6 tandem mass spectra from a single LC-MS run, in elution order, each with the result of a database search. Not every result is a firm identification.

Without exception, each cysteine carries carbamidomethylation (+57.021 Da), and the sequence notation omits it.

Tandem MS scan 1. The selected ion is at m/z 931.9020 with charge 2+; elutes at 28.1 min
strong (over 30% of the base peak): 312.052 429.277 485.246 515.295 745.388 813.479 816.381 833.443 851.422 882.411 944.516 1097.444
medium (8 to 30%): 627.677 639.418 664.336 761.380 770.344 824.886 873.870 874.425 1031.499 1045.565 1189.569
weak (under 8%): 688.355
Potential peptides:
1. S(+79.97)ENEDYTMSSPLPGKK: high
Modified residues: phosphorylation on S1
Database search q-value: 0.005
Peak labels:
mz,ion
429.28,y4
639.42,y6
813.48,y8
944.52,y9
1045.57,y10

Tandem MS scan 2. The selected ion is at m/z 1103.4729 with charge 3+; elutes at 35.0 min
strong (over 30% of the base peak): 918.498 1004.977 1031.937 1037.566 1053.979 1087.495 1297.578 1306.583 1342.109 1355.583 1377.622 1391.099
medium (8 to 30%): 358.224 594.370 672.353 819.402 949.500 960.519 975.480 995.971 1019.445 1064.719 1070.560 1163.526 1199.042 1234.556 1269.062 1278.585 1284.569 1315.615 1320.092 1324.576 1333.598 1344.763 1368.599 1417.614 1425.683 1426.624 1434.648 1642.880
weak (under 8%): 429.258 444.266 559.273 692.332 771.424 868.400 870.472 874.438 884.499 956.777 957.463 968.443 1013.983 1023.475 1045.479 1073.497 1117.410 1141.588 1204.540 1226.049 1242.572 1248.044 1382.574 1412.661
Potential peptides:
1. MLLAAGSAASGNNHRDDDTAS(+79.97)VTS(+79.97)LNSSATGR as its M+1 isotope: low
2. MLLAAGSAASGNNHRDDDT(+79.97)ASVTS(+79.97)LNSSATGR as its M+1 isotope: very low
3. MLLAAGSAAS(+79.97)GNNHRDDDTASVTS(+79.97)LNSSATGR as its M+1 isotope: very low
4. MLLAAGS(+79.97)AASGNNHRDDDTASVTS(+79.97)LNSSATGR as its M+1 isotope: very low
Peak labels, taking the likeliest candidate:
mz,ion
429.26,b4
692.33,y7
874.44,y9-H3PO4
975.48,y10-H3PO4
1019.45,b21-H3PO4^2
1248.04,y24-H3PO4^2
1278.59,b14-NH3
1355.58,y27-H3PO4^2
1391.10,y28-H3PO4^2
1426.62,y29-H3PO4^2

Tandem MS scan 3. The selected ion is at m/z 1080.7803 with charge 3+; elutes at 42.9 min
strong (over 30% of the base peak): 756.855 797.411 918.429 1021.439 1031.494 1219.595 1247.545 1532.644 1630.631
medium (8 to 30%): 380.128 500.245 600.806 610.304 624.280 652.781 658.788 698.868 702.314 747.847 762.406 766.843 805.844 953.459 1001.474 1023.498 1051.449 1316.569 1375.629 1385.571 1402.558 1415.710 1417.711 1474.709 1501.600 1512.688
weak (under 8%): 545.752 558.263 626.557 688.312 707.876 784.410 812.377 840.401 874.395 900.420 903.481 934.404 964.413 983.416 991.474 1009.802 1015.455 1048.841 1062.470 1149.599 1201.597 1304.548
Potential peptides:
1. SLGYHGSSYS(+79.97)PEGVEPVS(+79.97)PVSS(+79.97)PSLTHDK: low
2. SLGYHGSS(+79.97)YSPEGVEPVS(+79.97)PVSS(+79.97)PSLTHDK: very low
3. SLGYHGS(+79.97)SYSPEGVEPVS(+79.97)PVSS(+79.97)PSLTHDK: very low
4. S(+79.97)LGYHGSSYSPEGVEPVS(+79.97)PVSS(+79.97)PSLTHDK: very low
Peak labels, taking the likeliest candidate:
mz,ion
500.25,y4
558.26,b5
624.28,y11^2
652.78,b13-H3PO4^2
658.79,y12-H3PO4^2
702.31,b7
756.86,y14-H3PO4^2
766.84,b15-H3PO4^2
797.41,y7
805.84,y14^2
934.40,b9-H2O
953.46,y9-H3PO4
964.41,y8
1021.44,b10-H3PO4
1051.45,y9
1149.60,y11-H3PO4
1247.55,y11
1304.55,b13-H3PO4
1316.57,y12-H3PO4
1402.56,b13
1501.60,b14
1512.69,y14-H3PO4
1532.64,b15-H3PO4
1630.63,b15

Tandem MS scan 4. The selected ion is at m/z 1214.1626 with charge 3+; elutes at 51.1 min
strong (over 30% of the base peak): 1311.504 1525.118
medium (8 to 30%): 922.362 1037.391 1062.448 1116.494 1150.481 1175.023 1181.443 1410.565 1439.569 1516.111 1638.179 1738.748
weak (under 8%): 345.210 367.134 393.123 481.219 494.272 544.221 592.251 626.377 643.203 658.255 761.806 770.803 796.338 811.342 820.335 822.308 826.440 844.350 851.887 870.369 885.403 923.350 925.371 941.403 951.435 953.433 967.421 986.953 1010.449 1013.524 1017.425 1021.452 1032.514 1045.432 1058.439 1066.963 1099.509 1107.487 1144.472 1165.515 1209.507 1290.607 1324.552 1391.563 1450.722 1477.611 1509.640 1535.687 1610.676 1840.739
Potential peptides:
1. EKVQCPPYPFT(+79.97)FSYTCDDTDSCERNEWK as its M+1 isotope: very low
2. GGDDSKICPSLCS(+79.97)YSGLNGNPSSELDYCSTYR as its M+1 isotope: very low
3. GGDDSKICPSLCSYSGLNGNPSSELDYCS(+79.97)TYR as its M+1 isotope: very low
4. GGDDSKICPSLCS(+79.97)YSGLN(+0.98)GNPSSELDYCSTYR: very low
Peak labels, taking the likeliest candidate:
mz,ion
1021.45,y7
1099.51,b9
1324.55,y10
1410.57,b11-NH3
1439.57,y11

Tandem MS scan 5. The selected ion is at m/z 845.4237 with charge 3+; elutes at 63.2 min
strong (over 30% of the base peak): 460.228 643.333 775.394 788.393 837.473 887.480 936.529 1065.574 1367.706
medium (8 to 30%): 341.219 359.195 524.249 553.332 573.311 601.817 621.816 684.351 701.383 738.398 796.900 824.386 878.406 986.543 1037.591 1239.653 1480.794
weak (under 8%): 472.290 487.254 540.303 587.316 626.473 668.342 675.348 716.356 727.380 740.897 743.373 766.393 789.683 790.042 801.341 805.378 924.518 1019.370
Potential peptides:
1. S(+79.97)ISVEGSSLLIGASNSLVADHLQR as its M+1 isotope: very low
2. SIS(+79.97)VEGSSLLIGASNSLVADHLQR as its M+1 isotope: very low
3. SISVEGSS(+79.97)LLIGASNSLVADHLQR as its M+1 isotope: very low
4. SISVEGS(+79.97)SLLIGASNSLVADHLQR as its M+1 isotope: very low
Peak labels, taking the likeliest candidate:
mz,ion
668.34,y5
675.35,y13-H2O^2
684.35,y13^2
740.90,y14^2
1239.65,y11
1367.71,y13
1480.79,y14

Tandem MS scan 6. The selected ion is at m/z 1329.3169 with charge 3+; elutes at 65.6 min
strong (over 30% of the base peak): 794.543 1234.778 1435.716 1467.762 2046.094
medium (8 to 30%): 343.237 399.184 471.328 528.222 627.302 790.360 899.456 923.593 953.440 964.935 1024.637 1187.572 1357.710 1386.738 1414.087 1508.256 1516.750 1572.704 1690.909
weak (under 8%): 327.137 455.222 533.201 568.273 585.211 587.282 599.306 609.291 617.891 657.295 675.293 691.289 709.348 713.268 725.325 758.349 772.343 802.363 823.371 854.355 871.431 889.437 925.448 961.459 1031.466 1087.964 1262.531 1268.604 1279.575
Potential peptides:
1. YYPTAEEVYGPEVETIVQEEDT(+79.97)QPLTEPIIKPVK as its M+1 isotope: low
2. YYPTAEEVYGPEVET(+79.97)IVQEEDTQPLTEPIIKPVK as its M+1 isotope: very low
3. YYPTAEEVY(+79.97)GPEVETIVQEEDTQPLTEPIIKPVK as its M+1 isotope: very low
Peak labels, taking the likeliest candidate:
mz,ion
327.14,b2
343.24,y3
399.18,internal PTAE
471.33,y4
617.89,y11^2
627.30,internal PTAEEV
725.33,b6
794.54,y7
854.36,b7
923.59,y8
953.44,b8
1024.64,y9
1234.78,y11
1357.71,y24-H3PO4^2
1467.76,y26-H3PO4^2
1508.26,y26-NH3^2
1516.75,y26^2
2046.09,y18-H3PO4

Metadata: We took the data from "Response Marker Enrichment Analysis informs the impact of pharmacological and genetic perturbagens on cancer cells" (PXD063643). Sample from Homo sapiens. Experimental condition: strain: P31/FUJ; material: acute myeloid leukaemia cell line cells; health: acute myeloid leukaemia; treatment: cytarabine; dose: 2 µM; time: 24 h; extract: phosphopeptide enrichment (TiO2). The protease here was trypsin. The mass spectrometer was Q Exactive.